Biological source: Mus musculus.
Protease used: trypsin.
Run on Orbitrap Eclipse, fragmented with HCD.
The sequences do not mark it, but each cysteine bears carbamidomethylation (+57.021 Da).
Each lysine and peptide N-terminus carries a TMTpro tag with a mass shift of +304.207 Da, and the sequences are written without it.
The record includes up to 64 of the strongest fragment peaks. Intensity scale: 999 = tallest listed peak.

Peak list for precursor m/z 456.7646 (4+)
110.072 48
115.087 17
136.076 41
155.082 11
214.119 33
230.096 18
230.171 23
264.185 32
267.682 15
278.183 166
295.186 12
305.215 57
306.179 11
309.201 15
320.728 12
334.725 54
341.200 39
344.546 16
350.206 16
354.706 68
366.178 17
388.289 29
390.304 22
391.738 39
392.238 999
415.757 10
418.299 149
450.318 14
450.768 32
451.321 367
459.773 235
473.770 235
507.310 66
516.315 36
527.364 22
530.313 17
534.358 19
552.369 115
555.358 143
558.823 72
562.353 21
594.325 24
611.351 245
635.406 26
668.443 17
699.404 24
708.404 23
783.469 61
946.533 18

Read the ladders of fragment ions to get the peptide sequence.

The precursor, m/z 456.7646 with charge state 4+, has neutral mass 1823.029 Da.

y ladder, starting at 19.018 for water plus a proton, read from the C-terminus:
y1 451.321: +432.303 = K(+304.21)
y2 611.351: +160.030 = C(+57.02)
y3 708.404: +97.053 = P
The last y ion falls 1115.63 short of MH+, which corresponds to an unassigned stretch

Beginning at a proton (1.007), read the b ions from the N-terminus:
b1 418.299: +417.292 = L/I with the terminal +304.21
b2 555.358: +137.059 = H
b3 668.443: +113.085 = L/I
b4 783.469: +115.026 = D
b5 946.533: +163.064 = Y

Given the precursor mass, the b ion at 946.533 and the y ion at 708.404 break bonds that are 170.11 apart: a gap that fits A + V, or G + L/I (order open)

Putting the steps together: LHLDY[gap 170.11]PCK. This is not a full sequence. L is written for L/I.

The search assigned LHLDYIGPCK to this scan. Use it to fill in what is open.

170.11 Da is IG, whose residues add up to 170.106.
Whole peptide: calculated 1823.026 Da, measured 1823.029.

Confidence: 0.99
Ions assigned: y1 = 451.321 | y2 = 611.351 | y2(2+) = 306.179 | y3 = 708.404 | y3(2+) = 354.706 | b1 = 418.299 | b2 = 555.358 | b2(2+) = 278.183 | b3 = 668.443 | b3(2+) = 334.725 | b4 = 783.469 | b4(2+) = 392.238 | b5 = 946.533 | b5(2+) = 473.770 | b6(2+) = 530.313 | b7(2+) = 558.823 | y2-NH3 = 594.325 | a1 = 390.304 | a2 = 527.364 | internal GP = 155.082 | internal HLD = 366.178 | imm(H) = 110.072 | imm(Y) = 136.076 | cleaved tag = 305.215